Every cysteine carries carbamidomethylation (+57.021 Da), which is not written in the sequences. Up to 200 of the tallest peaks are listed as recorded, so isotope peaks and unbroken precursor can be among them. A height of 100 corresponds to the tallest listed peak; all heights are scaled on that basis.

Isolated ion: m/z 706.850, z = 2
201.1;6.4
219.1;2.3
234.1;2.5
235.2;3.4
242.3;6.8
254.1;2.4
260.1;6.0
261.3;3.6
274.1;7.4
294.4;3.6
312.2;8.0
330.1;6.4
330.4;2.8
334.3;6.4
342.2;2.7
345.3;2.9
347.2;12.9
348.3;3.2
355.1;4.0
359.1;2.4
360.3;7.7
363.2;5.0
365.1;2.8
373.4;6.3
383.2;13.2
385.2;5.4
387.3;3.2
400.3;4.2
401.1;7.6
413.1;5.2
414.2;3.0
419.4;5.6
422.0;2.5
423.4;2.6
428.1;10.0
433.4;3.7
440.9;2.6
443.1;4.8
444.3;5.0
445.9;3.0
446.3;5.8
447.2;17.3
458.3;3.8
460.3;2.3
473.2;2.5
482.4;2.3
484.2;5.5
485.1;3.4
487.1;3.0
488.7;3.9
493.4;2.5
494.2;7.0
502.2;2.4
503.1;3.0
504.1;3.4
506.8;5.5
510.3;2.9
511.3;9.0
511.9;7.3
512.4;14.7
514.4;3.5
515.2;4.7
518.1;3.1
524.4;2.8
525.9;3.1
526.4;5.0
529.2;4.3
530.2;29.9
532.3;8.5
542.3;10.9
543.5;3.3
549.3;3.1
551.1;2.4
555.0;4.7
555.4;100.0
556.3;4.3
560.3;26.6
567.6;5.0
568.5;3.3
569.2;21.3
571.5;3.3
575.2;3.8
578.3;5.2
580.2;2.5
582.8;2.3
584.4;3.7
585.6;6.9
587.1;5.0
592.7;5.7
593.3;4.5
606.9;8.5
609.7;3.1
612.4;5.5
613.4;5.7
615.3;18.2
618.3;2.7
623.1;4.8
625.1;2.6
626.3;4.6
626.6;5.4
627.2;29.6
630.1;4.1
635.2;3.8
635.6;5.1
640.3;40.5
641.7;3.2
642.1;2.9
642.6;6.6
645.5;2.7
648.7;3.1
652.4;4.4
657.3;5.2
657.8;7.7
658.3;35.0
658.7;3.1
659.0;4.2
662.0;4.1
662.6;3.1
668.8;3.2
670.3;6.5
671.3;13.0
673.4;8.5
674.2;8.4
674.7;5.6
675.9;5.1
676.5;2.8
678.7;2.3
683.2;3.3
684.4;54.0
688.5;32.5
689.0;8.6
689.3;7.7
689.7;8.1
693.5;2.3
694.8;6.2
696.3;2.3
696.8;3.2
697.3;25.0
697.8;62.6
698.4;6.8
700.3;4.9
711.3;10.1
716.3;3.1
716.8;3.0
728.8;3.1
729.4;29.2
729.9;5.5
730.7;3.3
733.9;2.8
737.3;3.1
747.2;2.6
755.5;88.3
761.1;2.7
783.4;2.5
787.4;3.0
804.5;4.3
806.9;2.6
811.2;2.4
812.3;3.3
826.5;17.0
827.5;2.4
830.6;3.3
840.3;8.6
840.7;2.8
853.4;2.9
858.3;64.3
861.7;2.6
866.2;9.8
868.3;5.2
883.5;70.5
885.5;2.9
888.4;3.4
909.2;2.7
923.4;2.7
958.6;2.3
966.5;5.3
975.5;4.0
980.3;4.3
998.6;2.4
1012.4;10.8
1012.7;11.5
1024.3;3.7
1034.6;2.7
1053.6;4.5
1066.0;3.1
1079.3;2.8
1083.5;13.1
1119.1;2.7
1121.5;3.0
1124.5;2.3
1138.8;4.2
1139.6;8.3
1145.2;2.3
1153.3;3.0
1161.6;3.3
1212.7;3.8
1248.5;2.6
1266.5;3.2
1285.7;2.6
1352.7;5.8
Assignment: EAEAEGAAEPALVR (very high, 99%)
From protein: Uncharacterized protein (AB1Y20_013498, A0AB34IF98) | Location: 183-196 | Taxon: Prymnesium parvum | Observed mass: 1411.685 Da | Order taken from the database: E1-A2, V13-R14
Assignments: y2 = 274.1, y3 = 387.3, y4 = 458.3, y5 = 555.4, y6 = 684.4, y7 = 755.5, y8 = 826.5, y9 = 883.5, y10 = 1012.7, y11 = 1083.5, y11++ = 542.3, y12 = 1212.7, y12++ = 606.9, b2 = 201.1, b3 = 330.1, b4 = 401.1, b5 = 530.2, b7 = 658.3, b8 = 729.4, b9 = 858.3, b12 = 1139.6, b3-H2O = 312.2, b4-H2O = 383.2, b6-H2O = 569.2, b7-H2O = 640.3, b8-H2O = 711.3, b9-H2O = 840.3, a5 = 502.2, precursor-H2O++ = 697.8, y5 isotope = 556.3, y8 isotope = 827.5

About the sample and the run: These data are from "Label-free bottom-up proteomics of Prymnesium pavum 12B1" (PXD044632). The analysed material came from Prymnesium parvum. Experimental condition: strain: 12B1; material: lyophilized cell pellet; extract: tryptic peptides (urea/SDS lysate). Digest: trypsin. The spectra come from Orbitrap Fusion, and fragmentation was by CID. Low-resolution MS/MS; allow 0.5 m/z on fragment masses.